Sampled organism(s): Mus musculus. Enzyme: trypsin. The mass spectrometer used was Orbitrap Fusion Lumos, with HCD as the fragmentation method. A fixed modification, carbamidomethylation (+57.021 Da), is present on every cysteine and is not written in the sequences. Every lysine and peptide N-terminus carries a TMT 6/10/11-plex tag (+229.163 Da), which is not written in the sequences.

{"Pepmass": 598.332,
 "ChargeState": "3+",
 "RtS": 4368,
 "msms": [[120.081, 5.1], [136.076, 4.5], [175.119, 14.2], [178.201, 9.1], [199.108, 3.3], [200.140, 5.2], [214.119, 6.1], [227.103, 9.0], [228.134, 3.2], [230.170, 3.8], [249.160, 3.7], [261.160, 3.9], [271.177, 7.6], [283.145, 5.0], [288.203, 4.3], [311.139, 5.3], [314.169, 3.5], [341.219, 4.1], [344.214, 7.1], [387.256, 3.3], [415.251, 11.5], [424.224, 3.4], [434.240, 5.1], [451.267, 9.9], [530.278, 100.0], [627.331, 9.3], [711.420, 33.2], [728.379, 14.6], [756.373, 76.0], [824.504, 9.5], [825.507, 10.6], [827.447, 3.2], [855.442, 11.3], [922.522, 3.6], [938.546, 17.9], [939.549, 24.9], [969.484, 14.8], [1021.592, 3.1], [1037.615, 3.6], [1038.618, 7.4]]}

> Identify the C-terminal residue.
R (arginine).

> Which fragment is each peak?
- 175.12: y1
- 288.20: y2
- 451.27: y3
- 711.42: y5
- 824.50: y6
- 938.55: y7
- 1037.62: y8
- 344.21: b1
- 415.25: b2
- 530.28: b3
- 627.33: b4
- 756.37: b5
- 855.44: b6
- 969.48: b7
- 271.18: y2-NH3
- 434.24: y3-NH3
- 387.26: a2
- 728.38: a5
- 827.45: a6
- 199.11: internal PE-CO
- 200.14: internal NL-CO
- 214.12: internal VN
- 227.10: internal PE
- 228.13: internal NL
- 261.16: internal LF
- 283.15: internal FY-CO
- 311.14: internal FY
- 341.22: internal NLL
- 424.22: internal LFY
- 120.08: imm F
- 136.08: imm Y
- 230.17: whole tag

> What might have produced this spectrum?
NADPEVNLLFYLR
Reliability: confident, 99%

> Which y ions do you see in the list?
y1, y2, y3, y5, y6, y7 and y8.

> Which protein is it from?
Aldehyde oxidase 3 (Aox3, G3X982), residues 23 to 35.

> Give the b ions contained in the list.
b1, b2, b3, b4, b5, b6 and b7.

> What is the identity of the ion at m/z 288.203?
The ion y2 gives the peak at m/z 288.203; it corresponds to the last 2 residues (LR), charge 1+.